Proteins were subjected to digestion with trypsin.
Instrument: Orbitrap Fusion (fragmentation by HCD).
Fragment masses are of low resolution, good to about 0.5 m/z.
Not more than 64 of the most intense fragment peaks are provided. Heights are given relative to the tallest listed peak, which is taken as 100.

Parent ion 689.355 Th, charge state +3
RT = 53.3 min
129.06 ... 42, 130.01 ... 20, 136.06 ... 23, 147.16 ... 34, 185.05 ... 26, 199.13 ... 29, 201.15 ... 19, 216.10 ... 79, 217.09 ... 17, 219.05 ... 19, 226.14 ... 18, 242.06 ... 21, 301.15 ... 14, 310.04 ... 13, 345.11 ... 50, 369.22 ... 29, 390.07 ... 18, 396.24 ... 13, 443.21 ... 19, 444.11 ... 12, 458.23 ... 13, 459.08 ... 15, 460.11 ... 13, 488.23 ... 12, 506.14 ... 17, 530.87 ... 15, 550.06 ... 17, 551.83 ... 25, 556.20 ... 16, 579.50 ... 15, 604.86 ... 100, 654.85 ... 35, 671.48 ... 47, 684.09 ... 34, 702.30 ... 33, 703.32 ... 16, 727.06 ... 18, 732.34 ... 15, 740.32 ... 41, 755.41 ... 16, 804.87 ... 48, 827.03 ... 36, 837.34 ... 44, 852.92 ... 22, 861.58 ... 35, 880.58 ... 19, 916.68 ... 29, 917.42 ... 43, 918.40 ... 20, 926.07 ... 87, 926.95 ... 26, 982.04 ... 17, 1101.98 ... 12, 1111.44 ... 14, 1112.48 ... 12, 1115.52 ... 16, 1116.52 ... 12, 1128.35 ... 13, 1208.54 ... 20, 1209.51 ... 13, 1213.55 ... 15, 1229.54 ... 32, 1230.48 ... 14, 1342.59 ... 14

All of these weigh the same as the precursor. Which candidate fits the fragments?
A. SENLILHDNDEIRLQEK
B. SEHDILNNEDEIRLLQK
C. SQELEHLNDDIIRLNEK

Option C: SQELEHLNDDIIRLNEK. Series b and y, matched ions: 5 for A, 2 for B and 15 for C.

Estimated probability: 99%
Ions assigned: 129.06 y1-H2O; 147.16 y1; 199.13 b2-NH3; 216.10 b2; 345.11 b3; 390.07 y3; 443.21 y7++; 458.23 b4; 740.32 y12++; 755.41 y6-NH3; 804.87 y13++; 837.34 b7; 861.58 y14++; 926.07 y15++; 1115.52 y9; 1116.52 y9 13C; 1229.54 y10; 1230.48 y10 13C; 1342.59 y11